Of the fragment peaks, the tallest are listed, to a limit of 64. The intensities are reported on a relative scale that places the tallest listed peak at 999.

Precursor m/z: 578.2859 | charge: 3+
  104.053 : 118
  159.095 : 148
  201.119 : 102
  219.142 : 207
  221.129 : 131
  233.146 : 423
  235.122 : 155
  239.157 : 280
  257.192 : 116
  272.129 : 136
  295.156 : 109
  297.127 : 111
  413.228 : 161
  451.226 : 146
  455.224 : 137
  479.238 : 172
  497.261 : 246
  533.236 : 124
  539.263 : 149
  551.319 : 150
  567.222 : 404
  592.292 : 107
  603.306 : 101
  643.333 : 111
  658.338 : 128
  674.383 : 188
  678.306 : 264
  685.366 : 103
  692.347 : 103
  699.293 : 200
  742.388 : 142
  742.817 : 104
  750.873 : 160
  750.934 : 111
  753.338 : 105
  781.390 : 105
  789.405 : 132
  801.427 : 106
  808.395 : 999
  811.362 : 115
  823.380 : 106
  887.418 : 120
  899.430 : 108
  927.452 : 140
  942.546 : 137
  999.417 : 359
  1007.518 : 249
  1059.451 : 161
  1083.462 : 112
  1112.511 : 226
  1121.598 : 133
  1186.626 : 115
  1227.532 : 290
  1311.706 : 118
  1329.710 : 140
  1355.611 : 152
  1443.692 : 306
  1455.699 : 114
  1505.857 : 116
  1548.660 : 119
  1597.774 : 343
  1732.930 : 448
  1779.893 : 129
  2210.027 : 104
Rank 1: IFKDLGMMIHEQGDV
Confidence in the match: good, 90%
Theoretical neutral mass: 1731.8324 Da
Explained intensity: 23%
Cleavages seen: 6 of 14
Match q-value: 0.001
Protein match: Syntaxin-7 (STX7, O15400)
Taxon: Homo sapiens
Precursor neutral mass: 1731.836 Da
Order not fixed by the main ion series: I1-G6, M7-H10
Peak annotations: 104.053 M immonium, 272.129 y3-H2O, 658.338 b11++, 674.383 b6, 750.873 b13++, 808.395 b14++, 1059.451 y9, 1186.626 b10, 1443.692 b12, 1597.774 b14-H2O

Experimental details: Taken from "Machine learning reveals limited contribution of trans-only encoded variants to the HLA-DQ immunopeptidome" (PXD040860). The specimen is from Homo sapiens. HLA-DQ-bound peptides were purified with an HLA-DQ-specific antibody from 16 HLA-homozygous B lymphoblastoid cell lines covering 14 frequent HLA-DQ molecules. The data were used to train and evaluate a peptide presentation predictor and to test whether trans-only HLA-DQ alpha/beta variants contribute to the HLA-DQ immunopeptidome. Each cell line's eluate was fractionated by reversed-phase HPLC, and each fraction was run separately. The peptides were not produced by a protease digestion step. Spectrometer: TripleTOF 5600.